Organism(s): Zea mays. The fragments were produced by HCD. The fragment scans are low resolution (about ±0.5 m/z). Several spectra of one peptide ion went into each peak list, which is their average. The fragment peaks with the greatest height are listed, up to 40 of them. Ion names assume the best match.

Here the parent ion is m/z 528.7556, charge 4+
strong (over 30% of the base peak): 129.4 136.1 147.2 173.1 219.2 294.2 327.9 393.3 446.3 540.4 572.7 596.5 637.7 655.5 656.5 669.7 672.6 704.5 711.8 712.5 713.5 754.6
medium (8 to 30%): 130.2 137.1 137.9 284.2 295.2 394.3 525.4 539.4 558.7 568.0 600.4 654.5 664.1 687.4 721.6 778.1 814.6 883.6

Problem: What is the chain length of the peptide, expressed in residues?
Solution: Number of residues: 19.

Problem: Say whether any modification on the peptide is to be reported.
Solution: Modified: yes (oxidation on M3).

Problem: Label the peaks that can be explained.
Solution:
- y1+, 147.2
- a2+, 173.1
- y2+, 294.2
- y3+, 393.3
- b10++, 539.4
- y4+, 540.4
- b11-H2O++, 558.7
- b11++, 568.0
- b12++, 596.5
- b5+, 600.4
- y12++, 664.1
- b13++, 669.7
- y5+ or b6+, 687.4
- y13++ or b14++, 713.5
- b15-H2O++, 778.1
- y15++, 814.6

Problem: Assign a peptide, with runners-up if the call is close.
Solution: SLM[Oxidation]HDSVGPHGGFSFFVFK
ID confidence: very strong, 99%
Other possibilities: none in contention